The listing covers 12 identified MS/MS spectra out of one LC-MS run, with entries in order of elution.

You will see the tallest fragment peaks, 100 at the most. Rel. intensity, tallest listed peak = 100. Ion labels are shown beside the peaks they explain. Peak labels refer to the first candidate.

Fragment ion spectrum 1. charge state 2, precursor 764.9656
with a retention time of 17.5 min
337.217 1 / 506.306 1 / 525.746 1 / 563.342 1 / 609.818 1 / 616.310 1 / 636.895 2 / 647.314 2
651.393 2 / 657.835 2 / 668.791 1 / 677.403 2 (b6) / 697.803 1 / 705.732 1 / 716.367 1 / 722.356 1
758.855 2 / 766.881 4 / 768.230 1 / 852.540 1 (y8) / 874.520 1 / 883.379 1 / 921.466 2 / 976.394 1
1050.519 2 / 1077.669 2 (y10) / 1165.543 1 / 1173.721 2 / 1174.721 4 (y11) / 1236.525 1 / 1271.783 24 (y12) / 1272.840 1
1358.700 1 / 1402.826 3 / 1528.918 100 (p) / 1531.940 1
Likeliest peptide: (+42.01)-SKPPPKPVKPGQVK [0.90]
Chemical formula: C71H121N19O18 | Explained intensity: 74% | Bonds covered: 4 of 13 | Protein: Osteoclast-stimulating factor 1 (OSTF1, Q92882)

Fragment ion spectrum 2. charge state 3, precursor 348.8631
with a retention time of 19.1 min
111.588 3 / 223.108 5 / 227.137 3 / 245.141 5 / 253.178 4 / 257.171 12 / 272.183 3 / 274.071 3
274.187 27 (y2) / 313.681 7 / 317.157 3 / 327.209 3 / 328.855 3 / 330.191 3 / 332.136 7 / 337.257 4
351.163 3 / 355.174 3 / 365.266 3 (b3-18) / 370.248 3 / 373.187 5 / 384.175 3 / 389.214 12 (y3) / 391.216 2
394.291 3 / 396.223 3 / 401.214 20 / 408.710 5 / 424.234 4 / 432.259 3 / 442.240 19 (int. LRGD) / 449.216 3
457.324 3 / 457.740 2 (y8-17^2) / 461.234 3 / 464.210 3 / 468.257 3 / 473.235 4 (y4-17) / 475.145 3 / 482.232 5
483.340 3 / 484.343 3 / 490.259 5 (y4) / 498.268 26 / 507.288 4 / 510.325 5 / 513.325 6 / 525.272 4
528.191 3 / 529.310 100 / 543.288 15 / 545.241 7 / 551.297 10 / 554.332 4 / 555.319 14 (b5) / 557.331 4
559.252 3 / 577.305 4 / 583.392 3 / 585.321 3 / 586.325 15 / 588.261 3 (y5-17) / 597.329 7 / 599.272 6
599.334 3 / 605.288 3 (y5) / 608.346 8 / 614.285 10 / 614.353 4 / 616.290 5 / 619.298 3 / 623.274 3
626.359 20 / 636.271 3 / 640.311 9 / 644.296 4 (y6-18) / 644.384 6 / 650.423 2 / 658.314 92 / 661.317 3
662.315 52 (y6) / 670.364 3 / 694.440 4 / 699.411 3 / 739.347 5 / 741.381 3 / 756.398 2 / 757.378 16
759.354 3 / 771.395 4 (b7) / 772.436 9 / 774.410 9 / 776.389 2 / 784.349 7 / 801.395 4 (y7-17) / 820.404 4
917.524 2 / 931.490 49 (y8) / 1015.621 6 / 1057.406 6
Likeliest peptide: LLRGDTDVR [0.99]
Chemical formula: C43H77N15O15 | Explained intensity: 24% | Bonds covered: 6 of 8 | Protein: Kunitz-type protease inhibitor 1 (SPINT1, O43278)

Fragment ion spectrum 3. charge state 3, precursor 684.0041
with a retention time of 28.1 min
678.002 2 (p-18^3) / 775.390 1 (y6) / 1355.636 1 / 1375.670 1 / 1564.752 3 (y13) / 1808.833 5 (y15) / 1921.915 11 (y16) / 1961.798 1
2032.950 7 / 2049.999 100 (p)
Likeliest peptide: KLEDSTRETQSQLETER [0.90]
Chemical formula: C82H140N26O35 | Explained intensity: 92% | Bonds covered: 4 of 16 | Protein: Desmoplakin (DSP, P15924)

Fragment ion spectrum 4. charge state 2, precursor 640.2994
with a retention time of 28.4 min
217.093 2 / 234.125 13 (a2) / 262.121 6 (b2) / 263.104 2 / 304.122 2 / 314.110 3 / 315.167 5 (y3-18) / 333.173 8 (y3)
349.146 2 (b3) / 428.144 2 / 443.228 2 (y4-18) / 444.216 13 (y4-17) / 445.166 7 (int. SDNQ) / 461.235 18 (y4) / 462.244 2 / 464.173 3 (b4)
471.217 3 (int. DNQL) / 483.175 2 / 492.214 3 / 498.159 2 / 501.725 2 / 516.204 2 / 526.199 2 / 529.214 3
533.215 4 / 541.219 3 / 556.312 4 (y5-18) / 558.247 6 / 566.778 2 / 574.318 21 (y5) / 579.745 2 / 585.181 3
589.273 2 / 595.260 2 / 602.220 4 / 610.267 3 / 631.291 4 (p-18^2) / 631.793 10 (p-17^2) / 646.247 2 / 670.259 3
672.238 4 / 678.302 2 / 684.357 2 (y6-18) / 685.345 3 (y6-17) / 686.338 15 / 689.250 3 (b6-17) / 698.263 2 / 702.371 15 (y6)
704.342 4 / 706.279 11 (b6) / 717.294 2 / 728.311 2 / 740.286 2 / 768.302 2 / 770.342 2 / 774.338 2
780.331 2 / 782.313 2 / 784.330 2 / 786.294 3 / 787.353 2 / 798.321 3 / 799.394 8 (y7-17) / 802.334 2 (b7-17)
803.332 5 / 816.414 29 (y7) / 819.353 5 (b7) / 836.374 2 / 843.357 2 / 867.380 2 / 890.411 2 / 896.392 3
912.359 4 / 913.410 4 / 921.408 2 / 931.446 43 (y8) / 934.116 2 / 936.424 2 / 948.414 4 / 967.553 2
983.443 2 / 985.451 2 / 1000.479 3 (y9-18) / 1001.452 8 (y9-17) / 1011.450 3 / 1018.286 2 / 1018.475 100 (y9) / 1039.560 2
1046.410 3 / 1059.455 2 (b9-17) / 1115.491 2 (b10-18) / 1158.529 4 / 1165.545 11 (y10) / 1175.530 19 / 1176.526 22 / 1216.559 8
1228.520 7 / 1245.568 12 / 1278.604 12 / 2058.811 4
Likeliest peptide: NFSDNQLQEGK [0.99]
Chemical formula: C53H82N16O21 | Explained intensity: 59% | Bonds covered: 8 of 10 | Protein: Transgelin-2 (TAGLN2, P37802)

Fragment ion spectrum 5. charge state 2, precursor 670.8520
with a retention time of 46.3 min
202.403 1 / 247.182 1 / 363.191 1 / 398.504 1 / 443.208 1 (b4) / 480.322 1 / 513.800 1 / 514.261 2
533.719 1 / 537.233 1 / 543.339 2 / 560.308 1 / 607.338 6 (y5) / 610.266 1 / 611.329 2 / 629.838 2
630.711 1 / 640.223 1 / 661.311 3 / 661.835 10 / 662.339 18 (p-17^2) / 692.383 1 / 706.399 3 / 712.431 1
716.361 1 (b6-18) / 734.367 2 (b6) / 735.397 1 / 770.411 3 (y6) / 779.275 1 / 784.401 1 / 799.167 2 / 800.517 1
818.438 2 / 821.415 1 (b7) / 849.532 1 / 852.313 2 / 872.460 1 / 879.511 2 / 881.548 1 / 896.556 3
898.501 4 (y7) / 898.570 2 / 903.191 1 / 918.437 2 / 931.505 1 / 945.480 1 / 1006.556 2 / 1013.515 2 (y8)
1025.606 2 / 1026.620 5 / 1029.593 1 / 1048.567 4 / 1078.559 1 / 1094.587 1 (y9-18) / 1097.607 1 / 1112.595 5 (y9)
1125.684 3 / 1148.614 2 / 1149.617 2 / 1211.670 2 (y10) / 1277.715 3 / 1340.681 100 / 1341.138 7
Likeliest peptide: EVVDKYSLIM(+15.99)K [0.99]
Chemical formula: C60H101N13O19S | Explained intensity: 19% | Bonds covered: 7 of 10 | Protein: Desmocollin-3 (DSC3, Q14574)

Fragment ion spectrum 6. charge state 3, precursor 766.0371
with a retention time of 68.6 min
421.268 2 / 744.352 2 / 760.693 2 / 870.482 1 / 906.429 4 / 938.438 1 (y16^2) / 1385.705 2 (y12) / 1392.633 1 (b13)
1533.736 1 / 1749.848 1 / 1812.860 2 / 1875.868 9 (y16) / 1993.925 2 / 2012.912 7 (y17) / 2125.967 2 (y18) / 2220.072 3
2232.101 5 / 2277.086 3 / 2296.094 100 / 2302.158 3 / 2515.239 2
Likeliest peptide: AVIHPDYDAASHDQDIM(+15.99)LLR [0.90]
Chemical formula: C99H154N28O33S | Explained intensity: 14% | Bonds covered: 5 of 19 | Protein: Kallikrein-6 (KLK6, Q92876)

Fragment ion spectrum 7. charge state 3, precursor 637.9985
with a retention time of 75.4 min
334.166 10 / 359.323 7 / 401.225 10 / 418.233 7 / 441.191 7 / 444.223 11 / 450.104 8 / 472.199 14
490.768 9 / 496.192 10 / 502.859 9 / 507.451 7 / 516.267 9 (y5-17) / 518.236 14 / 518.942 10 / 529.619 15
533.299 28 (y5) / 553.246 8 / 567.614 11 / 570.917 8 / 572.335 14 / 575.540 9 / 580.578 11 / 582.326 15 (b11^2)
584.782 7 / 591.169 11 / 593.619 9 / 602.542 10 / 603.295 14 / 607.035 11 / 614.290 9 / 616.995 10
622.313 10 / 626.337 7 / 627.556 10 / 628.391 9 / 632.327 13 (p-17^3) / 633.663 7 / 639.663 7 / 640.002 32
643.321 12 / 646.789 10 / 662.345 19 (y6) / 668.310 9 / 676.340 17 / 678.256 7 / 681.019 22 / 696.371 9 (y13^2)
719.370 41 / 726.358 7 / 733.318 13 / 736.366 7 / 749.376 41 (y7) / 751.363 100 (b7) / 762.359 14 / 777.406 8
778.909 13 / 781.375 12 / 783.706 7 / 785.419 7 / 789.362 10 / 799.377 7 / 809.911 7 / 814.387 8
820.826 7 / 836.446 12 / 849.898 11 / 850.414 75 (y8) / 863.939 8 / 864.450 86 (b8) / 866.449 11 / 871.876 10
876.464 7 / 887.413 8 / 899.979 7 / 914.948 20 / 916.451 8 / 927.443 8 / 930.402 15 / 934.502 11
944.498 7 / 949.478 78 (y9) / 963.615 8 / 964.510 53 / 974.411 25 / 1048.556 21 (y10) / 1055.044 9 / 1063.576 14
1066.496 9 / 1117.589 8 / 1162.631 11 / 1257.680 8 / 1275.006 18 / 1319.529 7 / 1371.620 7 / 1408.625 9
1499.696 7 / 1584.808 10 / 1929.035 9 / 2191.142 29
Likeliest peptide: KSTGFETLVVTSEDGITK [0.90]
Chemical formula: C83H138N20O31 | Explained intensity: 33% | Bonds covered: 8 of 17 | Protein: Enoyl-CoA delta isomerase 2 (ECI2, O75521)

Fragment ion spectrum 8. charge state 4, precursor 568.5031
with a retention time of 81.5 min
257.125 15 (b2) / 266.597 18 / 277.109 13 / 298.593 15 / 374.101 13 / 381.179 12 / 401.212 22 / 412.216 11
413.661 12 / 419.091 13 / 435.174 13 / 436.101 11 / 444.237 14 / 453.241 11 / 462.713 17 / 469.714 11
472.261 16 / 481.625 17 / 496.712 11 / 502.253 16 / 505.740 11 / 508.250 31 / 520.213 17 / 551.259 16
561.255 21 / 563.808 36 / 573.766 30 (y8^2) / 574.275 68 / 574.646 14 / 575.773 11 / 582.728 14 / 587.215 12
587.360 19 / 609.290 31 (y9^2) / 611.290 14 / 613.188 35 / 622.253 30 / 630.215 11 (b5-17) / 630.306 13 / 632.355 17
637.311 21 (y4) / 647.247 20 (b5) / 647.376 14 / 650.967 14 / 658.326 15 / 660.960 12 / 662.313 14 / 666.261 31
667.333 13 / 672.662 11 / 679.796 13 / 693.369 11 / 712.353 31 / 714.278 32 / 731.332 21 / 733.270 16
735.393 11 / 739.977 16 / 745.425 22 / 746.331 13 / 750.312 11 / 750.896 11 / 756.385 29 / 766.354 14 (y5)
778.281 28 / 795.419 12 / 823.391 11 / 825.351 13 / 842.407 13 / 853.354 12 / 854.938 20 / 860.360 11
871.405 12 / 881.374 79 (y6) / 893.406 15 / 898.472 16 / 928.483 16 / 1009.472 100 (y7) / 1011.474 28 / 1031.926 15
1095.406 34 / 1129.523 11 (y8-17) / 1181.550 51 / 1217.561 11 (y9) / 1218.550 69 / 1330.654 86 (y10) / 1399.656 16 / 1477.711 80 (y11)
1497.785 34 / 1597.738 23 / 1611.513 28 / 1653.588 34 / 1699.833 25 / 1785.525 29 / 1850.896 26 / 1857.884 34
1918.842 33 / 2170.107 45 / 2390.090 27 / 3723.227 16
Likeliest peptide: QQM(+15.99)QDFFLAHKDEEWFR [0.90]
Chemical formula: C103H143N27O30S | Explained intensity: 23% | Bonds covered: 10 of 16 | Protein: Serrate RNA effector molecule homolog (SRRT, Q9BXP5)

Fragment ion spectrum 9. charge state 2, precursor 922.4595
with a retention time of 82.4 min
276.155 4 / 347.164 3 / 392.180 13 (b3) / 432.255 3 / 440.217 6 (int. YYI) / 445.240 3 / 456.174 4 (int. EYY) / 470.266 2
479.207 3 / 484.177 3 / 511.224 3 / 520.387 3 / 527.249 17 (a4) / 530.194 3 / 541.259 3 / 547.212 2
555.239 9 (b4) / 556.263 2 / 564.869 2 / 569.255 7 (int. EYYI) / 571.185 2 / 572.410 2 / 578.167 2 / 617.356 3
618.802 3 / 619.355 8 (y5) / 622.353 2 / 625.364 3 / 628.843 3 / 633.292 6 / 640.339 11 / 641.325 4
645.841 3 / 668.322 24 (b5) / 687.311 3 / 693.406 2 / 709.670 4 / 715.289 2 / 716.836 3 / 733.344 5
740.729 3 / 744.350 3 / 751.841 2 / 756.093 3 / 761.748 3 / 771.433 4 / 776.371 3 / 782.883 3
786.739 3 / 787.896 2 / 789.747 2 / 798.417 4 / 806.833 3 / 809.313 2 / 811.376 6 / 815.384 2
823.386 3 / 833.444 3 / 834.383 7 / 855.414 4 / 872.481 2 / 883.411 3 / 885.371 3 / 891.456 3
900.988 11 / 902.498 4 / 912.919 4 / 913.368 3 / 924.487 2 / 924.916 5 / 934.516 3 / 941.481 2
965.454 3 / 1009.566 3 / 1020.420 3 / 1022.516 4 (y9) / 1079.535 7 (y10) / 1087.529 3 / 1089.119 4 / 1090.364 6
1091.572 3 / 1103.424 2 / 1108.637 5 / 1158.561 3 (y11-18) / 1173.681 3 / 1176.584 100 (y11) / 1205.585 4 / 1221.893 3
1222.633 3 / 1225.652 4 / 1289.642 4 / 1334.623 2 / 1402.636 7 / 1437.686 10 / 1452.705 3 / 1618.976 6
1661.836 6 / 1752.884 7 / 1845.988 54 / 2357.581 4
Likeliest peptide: VEYYIPGSTTNPEVFK [0.90]
Chemical formula: C86H126N18O27 | Explained intensity: 35% | Bonds covered: 6 of 15 | Protein: CUB domain-containing protein 1 (CDCP1, Q9H5V8)

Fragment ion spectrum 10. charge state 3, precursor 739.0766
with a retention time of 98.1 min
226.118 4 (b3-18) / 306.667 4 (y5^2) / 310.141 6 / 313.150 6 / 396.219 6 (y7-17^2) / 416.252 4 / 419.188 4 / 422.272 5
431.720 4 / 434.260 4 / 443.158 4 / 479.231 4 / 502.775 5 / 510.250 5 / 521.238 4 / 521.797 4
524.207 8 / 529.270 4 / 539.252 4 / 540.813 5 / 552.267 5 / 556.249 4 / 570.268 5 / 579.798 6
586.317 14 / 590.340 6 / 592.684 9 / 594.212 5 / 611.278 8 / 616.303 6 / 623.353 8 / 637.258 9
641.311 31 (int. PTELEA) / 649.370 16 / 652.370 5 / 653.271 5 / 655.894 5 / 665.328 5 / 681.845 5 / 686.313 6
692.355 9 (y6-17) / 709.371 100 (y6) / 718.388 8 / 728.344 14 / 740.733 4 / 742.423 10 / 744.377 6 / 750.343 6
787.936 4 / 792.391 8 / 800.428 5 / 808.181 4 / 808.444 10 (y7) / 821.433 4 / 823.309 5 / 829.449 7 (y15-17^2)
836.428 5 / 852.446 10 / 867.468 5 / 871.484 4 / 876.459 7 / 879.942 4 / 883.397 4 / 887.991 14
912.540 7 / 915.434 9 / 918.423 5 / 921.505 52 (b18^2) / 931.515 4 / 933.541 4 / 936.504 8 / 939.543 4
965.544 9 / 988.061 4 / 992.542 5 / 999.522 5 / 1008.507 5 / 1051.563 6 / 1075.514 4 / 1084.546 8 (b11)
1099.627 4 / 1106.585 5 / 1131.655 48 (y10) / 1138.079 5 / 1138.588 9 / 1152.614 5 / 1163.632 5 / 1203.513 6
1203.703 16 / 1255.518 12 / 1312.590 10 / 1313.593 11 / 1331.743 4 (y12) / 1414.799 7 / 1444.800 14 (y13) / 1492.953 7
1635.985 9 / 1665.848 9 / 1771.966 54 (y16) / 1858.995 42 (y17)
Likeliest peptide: GSVISPTELEAPILVPHTAQR [0.90]
Chemical formula: C98H163N27O31 | Explained intensity: 42% | Bonds covered: 9 of 20 | Protein: Vacuolar protein sorting-associated protein 52 homolog (VPS52, Q8N1B4)

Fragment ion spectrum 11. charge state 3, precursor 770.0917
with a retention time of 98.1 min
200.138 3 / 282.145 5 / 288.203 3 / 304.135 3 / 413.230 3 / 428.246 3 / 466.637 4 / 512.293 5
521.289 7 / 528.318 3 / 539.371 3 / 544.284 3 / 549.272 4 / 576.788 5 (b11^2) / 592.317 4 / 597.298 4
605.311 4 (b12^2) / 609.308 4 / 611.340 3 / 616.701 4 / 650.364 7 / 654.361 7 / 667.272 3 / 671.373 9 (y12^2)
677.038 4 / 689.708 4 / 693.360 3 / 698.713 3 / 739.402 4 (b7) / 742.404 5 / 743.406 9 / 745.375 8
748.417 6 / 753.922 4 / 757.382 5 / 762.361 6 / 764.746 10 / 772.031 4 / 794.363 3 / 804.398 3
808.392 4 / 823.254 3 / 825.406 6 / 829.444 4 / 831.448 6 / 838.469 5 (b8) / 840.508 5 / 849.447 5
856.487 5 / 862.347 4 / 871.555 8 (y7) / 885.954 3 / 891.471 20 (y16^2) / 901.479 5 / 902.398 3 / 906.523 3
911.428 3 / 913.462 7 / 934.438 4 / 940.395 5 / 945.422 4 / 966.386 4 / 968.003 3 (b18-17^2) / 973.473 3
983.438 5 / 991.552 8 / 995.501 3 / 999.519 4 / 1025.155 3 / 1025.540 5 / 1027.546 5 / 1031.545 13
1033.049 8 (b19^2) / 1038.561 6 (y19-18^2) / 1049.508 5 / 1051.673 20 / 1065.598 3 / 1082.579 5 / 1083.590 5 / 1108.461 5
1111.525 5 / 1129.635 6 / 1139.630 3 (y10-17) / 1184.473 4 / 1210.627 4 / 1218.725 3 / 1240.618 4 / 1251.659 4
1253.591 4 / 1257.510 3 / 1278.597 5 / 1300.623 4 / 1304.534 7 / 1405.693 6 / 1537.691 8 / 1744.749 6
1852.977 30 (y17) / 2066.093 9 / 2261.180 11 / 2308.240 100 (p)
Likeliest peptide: VDIKAPDVEGQGLDWSLKIPK [0.90]
Chemical formula: C105H170N26O32 | Explained intensity: 32% | Bonds covered: 9 of 20 | Protein: Neuroblast differentiation-associated protein AHNAK (AHNAK, Q09666)

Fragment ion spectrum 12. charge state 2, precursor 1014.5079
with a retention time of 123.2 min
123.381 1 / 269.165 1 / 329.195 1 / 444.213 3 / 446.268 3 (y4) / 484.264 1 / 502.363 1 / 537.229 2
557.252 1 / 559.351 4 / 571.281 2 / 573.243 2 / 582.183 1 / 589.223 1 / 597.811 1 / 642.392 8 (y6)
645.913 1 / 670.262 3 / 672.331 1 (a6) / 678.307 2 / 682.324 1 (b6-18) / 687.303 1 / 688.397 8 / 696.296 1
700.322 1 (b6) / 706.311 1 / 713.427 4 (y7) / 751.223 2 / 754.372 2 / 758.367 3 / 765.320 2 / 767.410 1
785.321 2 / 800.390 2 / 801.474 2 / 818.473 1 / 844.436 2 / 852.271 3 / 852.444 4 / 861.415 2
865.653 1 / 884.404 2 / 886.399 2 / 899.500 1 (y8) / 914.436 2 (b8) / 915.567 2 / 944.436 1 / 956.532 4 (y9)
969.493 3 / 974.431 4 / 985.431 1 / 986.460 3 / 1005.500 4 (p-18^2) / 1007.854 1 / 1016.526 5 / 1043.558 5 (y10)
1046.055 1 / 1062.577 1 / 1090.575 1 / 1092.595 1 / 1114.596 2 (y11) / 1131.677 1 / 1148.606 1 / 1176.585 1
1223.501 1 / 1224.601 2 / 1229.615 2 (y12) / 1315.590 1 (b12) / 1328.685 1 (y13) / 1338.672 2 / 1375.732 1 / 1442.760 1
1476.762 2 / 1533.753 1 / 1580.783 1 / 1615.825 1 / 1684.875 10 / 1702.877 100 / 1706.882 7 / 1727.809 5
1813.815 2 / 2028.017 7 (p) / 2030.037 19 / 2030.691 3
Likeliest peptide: EVWGDIVDASGWAPVASIR [0.90]
Chemical formula: C92H138N24O28 | Explained intensity: 16% | Bonds covered: 9 of 18 | Protein: Beta/gamma crystallin domain-containing protein 2 (CRYBG2, Q8N1P7)

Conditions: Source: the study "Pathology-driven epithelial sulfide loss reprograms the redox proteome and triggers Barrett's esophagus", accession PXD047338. Origin (species): Homo sapiens. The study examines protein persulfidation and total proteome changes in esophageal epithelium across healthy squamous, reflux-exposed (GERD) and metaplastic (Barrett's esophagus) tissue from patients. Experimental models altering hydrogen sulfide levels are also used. Biopsies lysed in HEN buffer with NBF-Cl; persulfidated proteins enriched (dimedone-based switch) or total proteome after methanol/chloroform precipitation; trypsin digestion, HLB desalting; nanoLC C18 gradient, timsTOF Pro 2 PASEF DDA; PEAKS Online. The sample: material: esophageal biopsy. The peptides come from proteins digested with trypsin. Mass spectrometer: timsTOF Pro 2.